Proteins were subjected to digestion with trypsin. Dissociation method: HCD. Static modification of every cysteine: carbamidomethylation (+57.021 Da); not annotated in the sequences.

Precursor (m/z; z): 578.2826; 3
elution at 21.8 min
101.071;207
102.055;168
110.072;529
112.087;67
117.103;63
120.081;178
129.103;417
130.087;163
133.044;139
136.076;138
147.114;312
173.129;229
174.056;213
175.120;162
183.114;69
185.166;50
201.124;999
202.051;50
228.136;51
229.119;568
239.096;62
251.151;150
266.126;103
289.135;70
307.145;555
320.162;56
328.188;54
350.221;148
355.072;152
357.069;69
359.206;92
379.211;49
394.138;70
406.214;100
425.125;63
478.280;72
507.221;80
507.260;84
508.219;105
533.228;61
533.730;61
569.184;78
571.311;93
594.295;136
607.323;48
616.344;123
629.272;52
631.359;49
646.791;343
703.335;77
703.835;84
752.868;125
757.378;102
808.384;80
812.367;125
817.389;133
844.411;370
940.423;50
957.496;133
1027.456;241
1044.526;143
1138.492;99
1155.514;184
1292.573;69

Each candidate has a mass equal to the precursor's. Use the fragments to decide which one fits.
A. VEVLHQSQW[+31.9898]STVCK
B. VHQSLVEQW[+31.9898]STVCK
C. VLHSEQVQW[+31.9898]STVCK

The answer is A, VEVLHQSQW[+31.9898]STVCK. b and y ions that find a matching peak: 16 for A, 8 for B and 9 for C.

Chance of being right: 0.90
Fragment ions:
101.071  imm(Q)
102.055  imm(E)
110.072  imm(H)
129.103  y1-H2O
130.087  y1-NH3
133.044  imm(C(cam))
147.114  y1
201.124  a2
229.119  b2
251.151  internal LH
266.126  internal HQ
289.135  y5-NH3^2
307.145  y2
328.188  b3
350.221  internal VLH
379.211  internal LHQ
406.214  y3
478.280  internal VLHQ
507.260  y4
594.295  y5
646.791  y10^2
703.335  y11^2
703.835  y11^2+i
752.868  y12^2
808.384  y13-H2O^2
812.367  y6
817.389  y13^2
940.423  y7
1027.456  y8
1138.492  y9-NH3
1155.514  y9
1292.573  y10